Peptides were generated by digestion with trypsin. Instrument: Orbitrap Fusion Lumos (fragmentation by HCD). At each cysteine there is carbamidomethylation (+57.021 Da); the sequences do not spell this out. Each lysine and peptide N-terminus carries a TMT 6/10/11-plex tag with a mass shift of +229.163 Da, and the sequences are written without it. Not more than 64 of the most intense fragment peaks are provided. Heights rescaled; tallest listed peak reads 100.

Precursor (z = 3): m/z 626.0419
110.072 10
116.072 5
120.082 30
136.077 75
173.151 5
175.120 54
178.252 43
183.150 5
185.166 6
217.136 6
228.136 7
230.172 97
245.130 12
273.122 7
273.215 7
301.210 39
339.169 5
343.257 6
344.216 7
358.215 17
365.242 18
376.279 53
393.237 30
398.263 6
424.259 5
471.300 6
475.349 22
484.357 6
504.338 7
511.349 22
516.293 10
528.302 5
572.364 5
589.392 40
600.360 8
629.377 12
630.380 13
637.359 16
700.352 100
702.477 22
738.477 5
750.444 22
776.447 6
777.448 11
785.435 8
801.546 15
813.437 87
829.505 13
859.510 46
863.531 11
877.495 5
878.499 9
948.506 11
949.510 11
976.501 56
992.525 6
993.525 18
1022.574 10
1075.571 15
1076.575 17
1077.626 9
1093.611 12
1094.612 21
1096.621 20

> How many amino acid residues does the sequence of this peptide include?
14 residues long.

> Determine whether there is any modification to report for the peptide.
No reportable modification.

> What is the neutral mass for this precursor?
Mass (neutral) 1875.104 Da, computed as (m/z − 1.00728) × 3.

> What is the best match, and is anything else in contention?
GGPSGDLYVVLNVK
How sure: 99%
Alternative assignments: none close

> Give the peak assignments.
y1 +K 376.279 | y2 +V 475.349 | y3 +N 589.392 | y4 +L 702.477 | y5 +V 801.546 | b2 +GG 344.216 | b4 +PS 528.302 | b6 +GD 700.352 | b7 +L 813.437 | b8 +Y 976.501 | b9 +V 1075.571 | y3-NH3 572.364 | a8 948.506 | immonium Y 136.077 | intact tag 230.172 | a8 isotope 949.510 | b9 isotope 1076.575

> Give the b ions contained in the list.
b2, b4, b6, b7, b8 and b9.

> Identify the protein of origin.
Chaperone protein DnaJ (dnaJ, B8FUN3), residues 242 to 255.